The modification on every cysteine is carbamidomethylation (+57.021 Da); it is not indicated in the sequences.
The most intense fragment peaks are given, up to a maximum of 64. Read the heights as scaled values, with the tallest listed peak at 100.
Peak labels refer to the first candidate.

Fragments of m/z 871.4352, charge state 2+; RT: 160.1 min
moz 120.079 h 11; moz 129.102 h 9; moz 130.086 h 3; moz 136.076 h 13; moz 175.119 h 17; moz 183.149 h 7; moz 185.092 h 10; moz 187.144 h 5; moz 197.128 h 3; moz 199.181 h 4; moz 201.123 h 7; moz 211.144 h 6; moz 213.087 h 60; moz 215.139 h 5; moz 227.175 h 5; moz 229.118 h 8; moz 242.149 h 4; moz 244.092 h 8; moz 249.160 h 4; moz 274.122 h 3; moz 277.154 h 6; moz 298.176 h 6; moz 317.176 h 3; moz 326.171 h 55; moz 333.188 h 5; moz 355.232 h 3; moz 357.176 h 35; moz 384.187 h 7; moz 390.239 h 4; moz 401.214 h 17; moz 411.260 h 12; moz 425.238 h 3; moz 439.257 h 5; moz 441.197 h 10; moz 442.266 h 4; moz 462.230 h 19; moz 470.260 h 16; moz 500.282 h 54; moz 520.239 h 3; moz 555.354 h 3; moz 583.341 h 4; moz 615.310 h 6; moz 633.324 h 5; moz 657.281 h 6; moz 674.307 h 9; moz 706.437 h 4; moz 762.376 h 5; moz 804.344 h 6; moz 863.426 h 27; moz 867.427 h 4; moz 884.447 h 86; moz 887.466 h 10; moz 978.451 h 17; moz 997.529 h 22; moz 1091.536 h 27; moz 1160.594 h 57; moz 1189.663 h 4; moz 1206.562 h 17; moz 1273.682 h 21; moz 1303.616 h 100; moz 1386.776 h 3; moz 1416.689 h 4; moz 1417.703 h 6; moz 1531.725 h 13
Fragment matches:
- y1, 175.119
- y3, 401.214
- y4, 500.282
- y5, 615.310
- y6, 762.376
- y7, 863.426
- y8, 978.451
- y9, 1091.536
- y10, 1206.562
- y11, 1303.616
- y12, 1416.689
- y13, 1531.725
- b2, 211.144
- b3, 326.171
- b4, 439.257
- y3-NH3, 384.187
- b6-H2O, 633.324
- a2, 183.149
- a3, 298.176
- a4, 411.260
- int(PD-CO), 185.092
- int(VP), 197.128
- int(PD), 213.087
- int(DLPD), 441.197
- F immonium, 120.079
- y12 13C, 1417.703
Potential peptides:
1. IPDLPDLDTFDVPER | 99%
Calculated mass: 1740.8570 Da | Protein's organism: Schistosoma mansoni | Order not shown by the fragments: I1-P2, P13-E14
Probably co-isolated: LDQLIYIPLPDEASR (2+, m/z 871.97): b2 229.118, y3 333.188, b3 357.176, y4 462.230, b4 470.260, b5 583.341, y6 674.307, y8 884.447, y9 997.529, y10 1160.594, y11 1273.682

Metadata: This sample is of Schistosoma mansoni origin. Sample details: material: male posterior third (back end); time: adult, 45 days after mouse infection; sex: male. Proteins were digested with trypsin.